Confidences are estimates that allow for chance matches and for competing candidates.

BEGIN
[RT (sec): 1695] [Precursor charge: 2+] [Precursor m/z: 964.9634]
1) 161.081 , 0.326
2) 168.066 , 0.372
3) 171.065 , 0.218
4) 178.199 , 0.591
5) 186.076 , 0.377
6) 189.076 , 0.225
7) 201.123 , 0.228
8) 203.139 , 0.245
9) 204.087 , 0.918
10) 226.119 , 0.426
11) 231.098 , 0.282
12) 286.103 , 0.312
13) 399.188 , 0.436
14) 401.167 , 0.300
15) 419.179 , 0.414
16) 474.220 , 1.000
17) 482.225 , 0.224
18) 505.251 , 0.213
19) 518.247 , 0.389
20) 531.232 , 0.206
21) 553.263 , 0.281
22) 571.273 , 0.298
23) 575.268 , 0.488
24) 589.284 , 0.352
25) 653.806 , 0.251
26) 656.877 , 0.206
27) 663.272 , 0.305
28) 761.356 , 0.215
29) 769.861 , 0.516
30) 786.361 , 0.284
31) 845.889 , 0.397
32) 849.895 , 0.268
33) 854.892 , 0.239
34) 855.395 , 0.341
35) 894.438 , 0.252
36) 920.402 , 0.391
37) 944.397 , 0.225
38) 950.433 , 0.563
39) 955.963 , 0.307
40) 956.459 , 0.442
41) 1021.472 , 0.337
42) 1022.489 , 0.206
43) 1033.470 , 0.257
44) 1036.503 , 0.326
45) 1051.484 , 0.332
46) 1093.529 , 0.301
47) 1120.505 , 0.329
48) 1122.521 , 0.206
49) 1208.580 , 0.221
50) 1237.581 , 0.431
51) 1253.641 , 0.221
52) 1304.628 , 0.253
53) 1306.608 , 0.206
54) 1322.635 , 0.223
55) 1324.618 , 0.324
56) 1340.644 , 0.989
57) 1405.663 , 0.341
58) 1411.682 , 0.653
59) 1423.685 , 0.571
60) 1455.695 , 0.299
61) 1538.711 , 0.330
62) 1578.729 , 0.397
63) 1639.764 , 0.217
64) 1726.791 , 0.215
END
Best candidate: TSTEVAPAHQAGSSVDTSLA (0.99)
Modified residues: none; Calculated mass: 1927.9123 Da; Precursor mass error: -0.0 ppm; Share of listed intensity explained: 45%; Bond coverage: 12 of 19; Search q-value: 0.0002; Protein: Bet v I/Major latex protein domain-containing protein (LOC112288361, A9RIG6); Location: 14-33; Protein's organism: Physcomitrium patens; Neutral mass: 1927.912 Da
Ion assignments: {"1340.644": "y14", "1411.682": "y15", "1423.685": "b15", "769.861": "b16++", "956.459": "parent-NH3++", "1237.581": "b13", "419.179": "b4", "518.247": "b5", "589.284": "b6", "1405.663": "b15-H2O", "855.395": "b18-NH3++", "1538.711": "b16", "1324.618": "b14", "955.963": "parent-H2O++", "1093.529": "b11", "401.167": "b4-H2O", "571.273": "b6-H2O", "231.098": "int. TE", "894.438": "b9", "653.806": "b14-H2O++", "203.139": "y2", "854.892": "b18-H2O++", "201.123": "int. SL", "1322.635": "y14-H2O", "1639.764": "b17", "1726.791": "b18", "505.251": "int. PAHQA", "1306.608": "b14-H2O", "1022.489": "b10"}

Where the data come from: The material is from Physcomitrium patens. Conditions of this sample: material: gametophore; extract: endogenous peptides. Protease: none. These are HCD spectra acquired on Q Exactive HF.